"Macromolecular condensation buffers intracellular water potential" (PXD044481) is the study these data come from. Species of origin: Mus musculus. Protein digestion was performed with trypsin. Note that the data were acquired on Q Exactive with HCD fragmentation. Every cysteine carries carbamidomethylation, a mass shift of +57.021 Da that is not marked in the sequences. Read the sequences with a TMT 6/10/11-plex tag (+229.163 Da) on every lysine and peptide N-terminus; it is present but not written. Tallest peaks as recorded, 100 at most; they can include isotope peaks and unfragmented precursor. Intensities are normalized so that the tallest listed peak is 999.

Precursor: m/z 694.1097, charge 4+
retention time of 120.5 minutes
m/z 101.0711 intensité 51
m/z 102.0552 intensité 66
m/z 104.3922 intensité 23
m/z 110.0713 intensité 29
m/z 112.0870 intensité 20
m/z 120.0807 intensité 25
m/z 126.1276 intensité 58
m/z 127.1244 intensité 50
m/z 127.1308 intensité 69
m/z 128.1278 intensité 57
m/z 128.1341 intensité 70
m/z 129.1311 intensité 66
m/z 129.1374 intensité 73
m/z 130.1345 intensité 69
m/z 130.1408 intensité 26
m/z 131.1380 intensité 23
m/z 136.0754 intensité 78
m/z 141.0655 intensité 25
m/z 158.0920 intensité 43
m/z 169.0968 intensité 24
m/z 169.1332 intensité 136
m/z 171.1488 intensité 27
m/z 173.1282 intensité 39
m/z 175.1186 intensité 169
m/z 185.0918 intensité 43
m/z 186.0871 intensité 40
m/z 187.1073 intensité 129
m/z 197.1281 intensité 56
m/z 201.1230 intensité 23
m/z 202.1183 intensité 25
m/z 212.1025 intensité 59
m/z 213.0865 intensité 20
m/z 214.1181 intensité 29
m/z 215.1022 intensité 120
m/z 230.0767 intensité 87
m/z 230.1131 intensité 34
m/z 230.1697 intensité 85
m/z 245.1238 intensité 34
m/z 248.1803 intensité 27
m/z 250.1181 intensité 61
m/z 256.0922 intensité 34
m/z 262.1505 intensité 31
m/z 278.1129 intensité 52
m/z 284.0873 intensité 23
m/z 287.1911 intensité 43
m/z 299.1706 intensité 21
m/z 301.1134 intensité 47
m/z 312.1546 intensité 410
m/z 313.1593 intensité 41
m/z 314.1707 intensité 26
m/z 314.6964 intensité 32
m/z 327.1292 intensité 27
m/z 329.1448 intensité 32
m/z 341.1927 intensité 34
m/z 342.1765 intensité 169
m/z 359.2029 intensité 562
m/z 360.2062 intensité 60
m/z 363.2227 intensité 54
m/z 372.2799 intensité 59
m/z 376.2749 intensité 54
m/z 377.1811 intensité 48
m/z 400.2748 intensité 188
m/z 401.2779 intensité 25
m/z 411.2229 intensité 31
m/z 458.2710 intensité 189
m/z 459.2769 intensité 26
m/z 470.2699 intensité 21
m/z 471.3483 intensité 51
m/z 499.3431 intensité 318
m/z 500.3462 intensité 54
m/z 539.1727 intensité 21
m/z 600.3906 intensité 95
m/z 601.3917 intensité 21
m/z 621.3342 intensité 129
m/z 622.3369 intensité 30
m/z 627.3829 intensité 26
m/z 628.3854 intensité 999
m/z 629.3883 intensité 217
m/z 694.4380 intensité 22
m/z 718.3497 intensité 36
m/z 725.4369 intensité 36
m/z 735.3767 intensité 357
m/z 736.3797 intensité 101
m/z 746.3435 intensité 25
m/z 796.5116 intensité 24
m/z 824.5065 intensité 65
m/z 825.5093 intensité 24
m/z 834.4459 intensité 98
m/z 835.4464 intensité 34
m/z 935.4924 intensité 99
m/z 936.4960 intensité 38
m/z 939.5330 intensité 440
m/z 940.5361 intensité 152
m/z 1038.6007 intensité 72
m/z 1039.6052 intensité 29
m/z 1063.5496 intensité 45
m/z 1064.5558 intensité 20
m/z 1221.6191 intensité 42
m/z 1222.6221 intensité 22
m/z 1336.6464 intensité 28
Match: GLVEPVDVVDNADGTQTVNYVPSR (confident)
Modifications: only the fixed ones
Formula: C117[13C]4H194N31[15N]O42
Mass error: -1.3 ppm
Backbone bonds with an ion: 19 of 23
Precursor neutral mass: 2772.410 Da
Order not fixed by the main ion series: V9-A12, G14-T15
Explained peaks:
m/z 101.0711: immonium Q
m/z 102.0552: immonium E
m/z 112.0870: immonium R-NH3
m/z 126.1276: tag reporter
m/z 127.1244: tag reporter
m/z 127.1308: tag reporter
m/z 128.1278: tag reporter
m/z 128.1341: tag reporter
m/z 129.1311: tag reporter
m/z 129.1374: tag reporter
m/z 130.1345: tag reporter
m/z 130.1408: tag reporter
m/z 131.1380: tag reporter
m/z 136.0754: immonium Y
m/z 158.0920: y1-NH3
m/z 169.1332: PV-CO internal
m/z 173.1282: TV-CO internal
m/z 175.1186: y1
m/z 185.0918: PS internal
m/z 186.0871: NA internal
m/z 187.1073: VD-CO internal
m/z 197.1281: PV internal
m/z 201.1230: TV internal
m/z 202.1183: TQ-CO internal
m/z 212.1025: TQ-H2O internal
m/z 214.1181: VN internal
m/z 215.1022: VD internal
m/z 230.0767: DN internal
m/z 230.1131: TQ internal
m/z 230.1697: whole tag
m/z 245.1238: y2-NH3
m/z 250.1181: NY-CO internal
m/z 262.1505: y2
m/z 278.1129: NY internal
m/z 287.1911: b1
m/z 301.1134: DNA internal
m/z 312.1546: PVD internal
m/z 313.1593: PVD internal 13C
m/z 314.1707: VDV internal
m/z 329.1448: VDN internal
m/z 341.1927: y3-H2O
m/z 342.1765: y3-NH3
m/z 359.2029: y3
m/z 360.2062: y3 13C
m/z 372.2799: a2
m/z 377.1811: VNY internal
m/z 400.2748: b2
m/z 401.2779: b2 13C
m/z 411.2229: PVDV internal
m/z 458.2710: y4
m/z 459.2769: y4 13C
m/z 471.3483: a3
m/z 499.3431: b3
m/z 500.3462: b3 13C
m/z 600.3906: a4
m/z 601.3917: a4 13C
m/z 621.3342: y5
m/z 622.3369: y5 13C
m/z 628.3854: b4
m/z 629.3883: b4 13C
m/z 718.3497: y6-NH3
m/z 725.4369: b5
m/z 735.3767: y6
m/z 736.3797: y6 13C
m/z 796.5116: a6
m/z 824.5065: b6
m/z 825.5093: b6 13C
m/z 834.4459: y7
m/z 835.4464: y7 13C
m/z 935.4924: y8
m/z 936.4960: y8 13C
m/z 939.5330: b7
m/z 940.5361: b7 13C
m/z 1038.6007: b8
m/z 1039.6052: b8 13C
m/z 1063.5496: y9
m/z 1064.5558: y9 13C
m/z 1221.6191: y11
m/z 1222.6221: y11 13C
m/z 1336.6464: y12